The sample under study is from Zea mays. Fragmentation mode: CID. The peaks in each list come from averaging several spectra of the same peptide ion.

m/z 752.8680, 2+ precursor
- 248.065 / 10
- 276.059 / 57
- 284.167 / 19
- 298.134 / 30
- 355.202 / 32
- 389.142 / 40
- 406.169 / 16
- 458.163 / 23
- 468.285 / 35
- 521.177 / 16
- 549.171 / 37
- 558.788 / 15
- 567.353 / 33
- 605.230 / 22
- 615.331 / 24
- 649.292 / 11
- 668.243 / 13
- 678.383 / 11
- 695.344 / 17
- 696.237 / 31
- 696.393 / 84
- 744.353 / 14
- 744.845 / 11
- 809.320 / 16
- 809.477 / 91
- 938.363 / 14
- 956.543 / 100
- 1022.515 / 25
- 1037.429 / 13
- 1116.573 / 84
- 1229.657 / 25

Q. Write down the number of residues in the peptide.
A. 12 residues.

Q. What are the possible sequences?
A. DC[+57.0215]LC[+57.0215]FIEVIAHK
Estimated confidence: 99%

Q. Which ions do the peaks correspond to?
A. a(2) 248.065 | b(2) 276.059 | y(2) 284.167 | y(3) 355.202 | b(3) 389.142 | y(4) 468.285 | a(4) 521.177 | b(4) 549.171 | y(9)++ 558.788 | y(5) 567.353 | y(10)++ 615.331 | a(5) 668.243 | y(6)-H2O 678.383 | y(11)++ 695.344 | b(5) 696.237 | y(6) 696.393 | b(6) 809.320 | y(7) 809.477 | b(7) 938.363 | y(8) 956.543 | b(8) 1037.429 | y(9) 1116.573 | y(10) 1229.657

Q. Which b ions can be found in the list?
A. b2, b3, b4, b5, b6, b7 and b8.

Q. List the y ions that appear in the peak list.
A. y2, y3, y4, y5, y6, y7, y8, y9, y10 and y11.

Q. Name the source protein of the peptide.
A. Pyruvate decarboxylase 3 (PDC3, Q05327), residues 166 to 177.